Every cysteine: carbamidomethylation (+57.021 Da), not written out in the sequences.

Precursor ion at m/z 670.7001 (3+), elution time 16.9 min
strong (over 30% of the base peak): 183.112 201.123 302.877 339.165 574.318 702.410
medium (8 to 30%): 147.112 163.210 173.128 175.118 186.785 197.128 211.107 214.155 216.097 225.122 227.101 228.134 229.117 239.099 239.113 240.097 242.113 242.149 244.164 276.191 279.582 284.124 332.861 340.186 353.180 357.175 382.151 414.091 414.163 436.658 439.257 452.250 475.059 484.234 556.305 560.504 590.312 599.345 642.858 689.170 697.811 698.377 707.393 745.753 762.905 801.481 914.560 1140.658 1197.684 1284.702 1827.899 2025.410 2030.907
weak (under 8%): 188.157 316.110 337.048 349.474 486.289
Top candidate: EVQLQQSGPELVKP[+15.9949]GASVK (0.65)
Measured neutral mass: 2009.078 Da
Peak annotations: y1 at 147.112, a2 at 201.123, b2-H2O at 211.107, int. QL-CO at 214.155, int. QS at 216.097, int. PE at 227.101, int. VQ at 228.134, b2 at 229.117, int. SGP at 242.113, int. QL at 242.149, int. GPE at 284.124, b3-H2O at 339.165, int. PEL at 340.186, b3 at 357.175, b4-H2O at 452.250, y6-H2O at 556.305, y6 at 574.318, y12++ at 599.345, y13++ at 642.858, y14-NH3++ at 698.377, y7 at 702.410, y8 at 801.481, y9 at 914.560, y11 at 1140.658, y12 at 1197.684, y13 at 1284.702

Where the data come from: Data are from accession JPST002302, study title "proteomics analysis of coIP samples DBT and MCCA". The sample analysed here came from Mus musculus. Recorded for this sample: genotype: wild type; treatment: IgG control pull-down. The digesting enzyme was trypsin. Tandem mass spectra were obtained on Q Exactive by means of HCD fragmentation.